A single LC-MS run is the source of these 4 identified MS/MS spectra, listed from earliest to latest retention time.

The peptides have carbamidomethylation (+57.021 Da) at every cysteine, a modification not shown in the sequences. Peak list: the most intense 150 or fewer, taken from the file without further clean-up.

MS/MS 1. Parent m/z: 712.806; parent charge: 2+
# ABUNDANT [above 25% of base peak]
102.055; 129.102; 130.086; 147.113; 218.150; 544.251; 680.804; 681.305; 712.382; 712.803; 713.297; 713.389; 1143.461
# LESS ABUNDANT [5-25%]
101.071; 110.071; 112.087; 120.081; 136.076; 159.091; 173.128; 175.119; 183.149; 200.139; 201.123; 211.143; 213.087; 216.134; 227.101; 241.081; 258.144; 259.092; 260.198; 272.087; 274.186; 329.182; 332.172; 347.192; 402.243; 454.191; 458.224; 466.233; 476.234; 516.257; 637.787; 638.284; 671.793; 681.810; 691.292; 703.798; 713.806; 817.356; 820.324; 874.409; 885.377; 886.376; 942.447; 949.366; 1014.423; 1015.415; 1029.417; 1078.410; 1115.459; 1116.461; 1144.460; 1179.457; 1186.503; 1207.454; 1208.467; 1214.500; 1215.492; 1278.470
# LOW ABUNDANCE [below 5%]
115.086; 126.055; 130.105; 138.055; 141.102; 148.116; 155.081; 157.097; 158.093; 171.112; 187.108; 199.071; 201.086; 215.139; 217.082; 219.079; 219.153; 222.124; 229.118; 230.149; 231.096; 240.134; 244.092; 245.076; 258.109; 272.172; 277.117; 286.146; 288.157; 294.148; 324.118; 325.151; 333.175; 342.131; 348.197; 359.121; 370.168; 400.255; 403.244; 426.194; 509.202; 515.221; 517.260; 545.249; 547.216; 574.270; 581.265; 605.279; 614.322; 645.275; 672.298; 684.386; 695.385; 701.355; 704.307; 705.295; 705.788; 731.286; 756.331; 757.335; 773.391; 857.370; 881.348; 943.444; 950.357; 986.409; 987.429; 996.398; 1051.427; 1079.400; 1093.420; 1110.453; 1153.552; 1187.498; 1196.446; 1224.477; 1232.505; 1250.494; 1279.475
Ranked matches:
1. [+27.9949]-FRPDM[+15.9949]EEEEAK, strong, 85%
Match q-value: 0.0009 | Taxon: Homo sapiens
Fragment assignments:
147.113 y1 +K
218.150 y2 +A
347.192 y3 +E
476.234 y4 +E
605.279 y5 +E
881.348 y7 +M[+15.9949]E
1093.420 y9 +PD
547.216 y9(2+)
332.172 b2 +[+27.9949]-FR
544.251 b4 +PD
691.292 b5 +M[+15.9949]
820.324 b6 +E
949.366 b7 +E
1078.410 b8 +E
1207.454 b9 +E
129.102 y1-18
130.086 y1-17
200.139 y2-18
201.123 y2-17
329.182 y3-18
458.224 y4-18
817.356 y7-64
515.221 y9-64(2+)
1232.505 y10-17
756.331 b6-64
885.377 b7-64
1143.461 b9-64
1214.500 b10-64
516.257 a4
1179.457 a9
680.804 prec-64(2+)
703.798 prec-18(2+)
712.803 prec(2+)
102.055 immonium E
112.087 immonium R-17
120.081 immonium F
130.105 y1-18 M+1
148.116 y1 M+1
219.153 y2 M+1
333.175 b2 M+1
348.197 y3 M+1
545.249 b4 M+1
681.305 prec-64(2+) M+1
681.810 prec-64(2+) M+2
757.335 b6-64 M+1
886.376 b7-64 M+1
1144.460 b9-64 M+1
1208.467 b9 M+1

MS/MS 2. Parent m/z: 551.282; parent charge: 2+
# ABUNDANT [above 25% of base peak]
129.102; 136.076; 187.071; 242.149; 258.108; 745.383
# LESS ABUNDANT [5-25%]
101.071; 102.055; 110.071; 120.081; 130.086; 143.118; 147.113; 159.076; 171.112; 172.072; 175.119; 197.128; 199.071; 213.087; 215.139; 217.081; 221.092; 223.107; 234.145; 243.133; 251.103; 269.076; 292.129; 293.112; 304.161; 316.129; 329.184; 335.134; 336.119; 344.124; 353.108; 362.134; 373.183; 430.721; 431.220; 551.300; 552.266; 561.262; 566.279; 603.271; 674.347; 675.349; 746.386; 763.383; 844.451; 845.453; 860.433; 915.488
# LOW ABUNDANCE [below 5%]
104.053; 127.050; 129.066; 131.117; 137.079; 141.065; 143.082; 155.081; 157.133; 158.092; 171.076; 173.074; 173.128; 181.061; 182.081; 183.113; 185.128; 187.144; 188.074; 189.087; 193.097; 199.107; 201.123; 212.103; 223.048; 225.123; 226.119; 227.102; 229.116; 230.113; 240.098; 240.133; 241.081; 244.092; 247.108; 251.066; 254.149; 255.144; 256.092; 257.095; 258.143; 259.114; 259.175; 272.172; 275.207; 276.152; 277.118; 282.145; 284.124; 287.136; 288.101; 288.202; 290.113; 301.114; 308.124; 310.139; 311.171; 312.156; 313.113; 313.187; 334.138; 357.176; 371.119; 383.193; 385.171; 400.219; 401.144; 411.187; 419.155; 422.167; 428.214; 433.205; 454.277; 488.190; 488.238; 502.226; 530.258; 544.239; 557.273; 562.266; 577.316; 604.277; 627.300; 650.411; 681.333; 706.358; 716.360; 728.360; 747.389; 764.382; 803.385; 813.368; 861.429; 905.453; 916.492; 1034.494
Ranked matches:
1. N[+0.9840]AAVALQEER, strong, 95%
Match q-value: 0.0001 | Taxon: Homo sapiens
Fragment assignments:
175.119 y1 +R
304.161 y2 +E
433.205 y3 +E
561.262 y4 +Q
674.347 y5 +L
745.383 y6 +A
844.451 y7 +V
915.488 y8 +A
187.071 b2 +N[+0.9840]A
258.108 b3 +A
357.176 b4 +V
428.214 b5 +A
158.092 y1-17
287.136 y2-17
544.239 y4-17
728.360 y6-17
240.098 b3-18
241.081 b3-17
411.187 b5-17
159.076 a2
230.113 a3
329.184 a4
400.219 a5
242.149 int(AAV)
313.187 int(ALQ)
101.071 immonium Q
102.055 immonium E
188.074 b2 M+1
259.114 b3 M+1
562.266 y4 M+1
675.349 y5 M+1
746.386 y6 M+1
747.389 y6 M+2
845.453 y7 M+1
916.492 y8 M+1

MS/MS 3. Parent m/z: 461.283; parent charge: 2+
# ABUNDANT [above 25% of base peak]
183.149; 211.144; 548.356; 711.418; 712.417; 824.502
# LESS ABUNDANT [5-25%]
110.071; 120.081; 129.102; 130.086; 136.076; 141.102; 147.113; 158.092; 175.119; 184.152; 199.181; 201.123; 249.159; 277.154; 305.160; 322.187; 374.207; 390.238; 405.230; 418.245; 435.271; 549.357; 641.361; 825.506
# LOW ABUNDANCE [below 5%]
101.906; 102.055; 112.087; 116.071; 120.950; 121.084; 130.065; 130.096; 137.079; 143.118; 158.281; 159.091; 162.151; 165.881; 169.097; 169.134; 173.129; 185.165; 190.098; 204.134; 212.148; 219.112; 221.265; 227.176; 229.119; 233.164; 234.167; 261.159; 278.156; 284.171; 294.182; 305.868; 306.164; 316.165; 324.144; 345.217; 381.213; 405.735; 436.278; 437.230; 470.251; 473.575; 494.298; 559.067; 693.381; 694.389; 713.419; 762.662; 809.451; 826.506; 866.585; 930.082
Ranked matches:
1. PLYLIFR, very strong, 99%
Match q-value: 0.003 | Taxon: Homo sapiens
Fragment assignments:
175.119 y1 +R
322.187 y2 +F
435.271 y3 +I
548.356 y4 +L
711.418 y5 +Y
824.502 y6 +L
211.144 b2 +PL
374.207 b3 +Y
158.092 y1-17
305.160 y2-17
418.245 y3-17
694.389 y5-17
183.149 a2
199.181 int(LI-28)
227.176 int(LI)
233.164 int(IF-28)
249.159 int(LY-28)
261.159 int(IF)
277.154 int(LY)
390.238 int(LYL)
112.087 immonium R-17
120.081 immonium F
136.076 immonium Y
121.084 immonium F M+1
137.079 immonium Y M+1
184.152 a2 M+1
212.148 b2 M+1
278.156 int(LY) M+1
306.164 y2-17 M+1
436.278 y3 M+1
549.357 y4 M+1
712.417 y5 M+1
713.419 y5 M+2
825.506 y6 M+1
826.506 y6 M+2

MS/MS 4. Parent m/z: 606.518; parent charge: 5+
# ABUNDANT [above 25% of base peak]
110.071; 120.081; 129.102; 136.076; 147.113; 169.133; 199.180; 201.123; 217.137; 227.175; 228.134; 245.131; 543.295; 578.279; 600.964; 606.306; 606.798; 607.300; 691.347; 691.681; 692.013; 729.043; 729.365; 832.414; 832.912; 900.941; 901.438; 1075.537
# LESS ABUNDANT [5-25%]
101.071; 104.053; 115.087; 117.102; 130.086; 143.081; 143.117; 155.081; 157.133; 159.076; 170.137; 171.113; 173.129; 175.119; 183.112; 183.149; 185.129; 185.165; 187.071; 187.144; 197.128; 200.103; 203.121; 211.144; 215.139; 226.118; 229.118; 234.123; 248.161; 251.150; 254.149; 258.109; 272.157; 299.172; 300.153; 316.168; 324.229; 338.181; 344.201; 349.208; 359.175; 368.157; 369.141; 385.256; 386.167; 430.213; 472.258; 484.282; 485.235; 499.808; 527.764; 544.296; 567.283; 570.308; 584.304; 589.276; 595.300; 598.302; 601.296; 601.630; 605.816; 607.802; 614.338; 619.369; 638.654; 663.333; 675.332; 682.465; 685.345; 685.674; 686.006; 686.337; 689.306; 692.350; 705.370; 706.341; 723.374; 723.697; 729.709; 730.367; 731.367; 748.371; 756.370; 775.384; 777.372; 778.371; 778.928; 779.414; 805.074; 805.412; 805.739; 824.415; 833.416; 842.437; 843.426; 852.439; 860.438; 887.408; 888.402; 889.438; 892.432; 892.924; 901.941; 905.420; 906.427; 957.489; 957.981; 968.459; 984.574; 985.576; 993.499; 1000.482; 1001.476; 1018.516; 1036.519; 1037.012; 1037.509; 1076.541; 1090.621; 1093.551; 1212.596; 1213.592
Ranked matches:
1. LMVQAADLLSAIHNSLHHGIQAQNDTTK picked at isotope +2, very strong, 99%
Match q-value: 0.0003 | Taxon: Homo sapiens
Fragment assignments:
147.113 y1 +K
248.161 y2 +T
349.208 y3 +T
578.279 y5 +ND
706.341 y6 +Q
777.372 y7 +A
1018.516 y9 +IQ
1075.537 y10 +G
1212.596 y11 +H
675.332 y12(2+) +H
775.384 y14(2+) +SL
832.414 y15(2+) +N
900.941 y16(2+) +H
600.964 y16(3+)
957.489 y17(2+) +I
638.654 y17(3+)
1036.519 y19(2+) +SA
691.347 y19(3+)
729.043 y20(3+) +L
805.074 y22(3+) +DL
852.439 y24(3+) +AA
245.131 b2 +LM
344.201 b3 +V
472.258 b4 +Q
543.295 b5 +A
614.338 b6 +A
729.365 b7 +D
842.437 b8 +L
129.102 y1-18
130.086 y1-17
689.306 y6-17
888.402 y8-17
892.432 y16-17(2+)
217.137 a2
115.087 int(AA-28)
143.081 int(AA)
143.117 int(GI-28)
157.133 int(AI-28)
159.076 int(SA)
171.113 int(GI)
173.129 int(LS-28)
183.112 int(LS-18)
185.129 int(AI)
187.071 int(AD)
199.180 int(LL-28)
200.103 int(QA)
201.123 int(LS)
227.175 int(LL)
228.134 int(VQ)
229.118 int(DL)
251.150 int(IH)
258.109 int(AAD)
299.172 int(VQA)
300.153 int(ADL)
338.181 int(SLH)
359.175 int(MVQ)
386.167 int(QAAD)
430.213 int(MVQA)
101.071 immonium Q
104.053 immonium M
110.071 immonium H
544.296 b5 M+1
601.296 y16(3+) M+1
601.630 y16(3+) M+2
691.681 y19(3+) M+1
692.013 y19(3+) M+2
692.350 y19(3+) M+3
730.367 b7 M+1
731.367 b7 M+2
778.371 y7 M+1
805.412 y22(3+) M+1
805.739 y22(3+) M+2
832.912 y15(2+) M+1
833.416 y15(2+) M+2
901.438 y16(2+) M+1
901.941 y16(2+) M+2
1037.012 y19(2+) M+1
1037.509 y19(2+) M+2
1076.541 y10 M+1
1213.592 y11 M+1

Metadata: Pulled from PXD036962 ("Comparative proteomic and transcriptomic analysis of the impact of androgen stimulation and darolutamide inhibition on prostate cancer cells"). Organism(s): Homo sapiens. Experimental condition: strain: VCaP; material: prostate cancer cell line. For digestion, trypsin was used. The spectra come from Q Exactive Plus, and fragmentation was by HCD.